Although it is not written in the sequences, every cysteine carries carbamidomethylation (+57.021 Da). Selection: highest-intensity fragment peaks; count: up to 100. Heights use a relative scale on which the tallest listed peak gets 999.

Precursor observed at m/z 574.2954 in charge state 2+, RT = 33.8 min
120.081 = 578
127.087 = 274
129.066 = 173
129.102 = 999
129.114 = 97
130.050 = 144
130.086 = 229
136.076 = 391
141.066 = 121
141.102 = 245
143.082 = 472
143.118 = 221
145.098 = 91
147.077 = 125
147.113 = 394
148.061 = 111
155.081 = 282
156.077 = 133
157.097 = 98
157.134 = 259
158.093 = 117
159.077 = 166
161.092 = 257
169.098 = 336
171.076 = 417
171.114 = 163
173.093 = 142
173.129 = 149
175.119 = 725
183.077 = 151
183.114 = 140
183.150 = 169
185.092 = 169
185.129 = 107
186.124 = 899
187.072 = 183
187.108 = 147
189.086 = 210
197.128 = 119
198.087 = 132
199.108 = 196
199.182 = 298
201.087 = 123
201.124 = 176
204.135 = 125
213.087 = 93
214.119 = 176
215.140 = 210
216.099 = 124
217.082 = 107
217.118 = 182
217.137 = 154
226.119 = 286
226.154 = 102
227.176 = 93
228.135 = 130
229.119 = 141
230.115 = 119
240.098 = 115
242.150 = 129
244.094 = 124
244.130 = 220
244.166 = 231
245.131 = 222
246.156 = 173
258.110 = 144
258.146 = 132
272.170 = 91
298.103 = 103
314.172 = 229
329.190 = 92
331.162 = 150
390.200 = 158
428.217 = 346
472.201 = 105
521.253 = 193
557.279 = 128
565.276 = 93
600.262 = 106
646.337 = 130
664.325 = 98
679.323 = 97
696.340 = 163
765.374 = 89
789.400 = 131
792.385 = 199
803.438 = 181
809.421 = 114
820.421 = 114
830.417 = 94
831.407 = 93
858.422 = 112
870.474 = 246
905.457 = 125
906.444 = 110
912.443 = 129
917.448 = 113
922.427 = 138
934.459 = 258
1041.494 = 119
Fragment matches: 147.113 (y1); 390.200 (y3); 820.421 (y7); 934.459 (y8); 214.119 (b2); 129.102 (y1-H2O); 130.086 (y1-NH3); 258.146 (y2-H2O); 870.474 (y8-CH4SO); 917.448 (y8-NH3); 186.124 (a2)
Peptide call: NVNGM(+15.99)LLNEK
Match confidence: 90%
Modifications: oxidation on M5 | Formula: C47H82N14O17S | Mass error: +5.2 ppm | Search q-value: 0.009 | Precursor neutral mass: 1146.576 Da | Residues whose order the peaks leave open: N1-V2, G4-L7, N8-E9

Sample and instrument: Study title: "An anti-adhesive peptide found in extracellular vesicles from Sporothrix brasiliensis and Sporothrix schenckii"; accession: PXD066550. Sample from Sporothrix sp. EVs lyophilized, bead-lysed in 8 M urea, reduced (DTT), alkylated (iodoacetamide), trypsin-digested, stage-tip desalted; nanoLC C18 90-min gradient on Orbitrap Exploris 480, DDA with HCD. Protease: trypsin. Spectra from Orbitrap Exploris 480, fragmentation method HCD.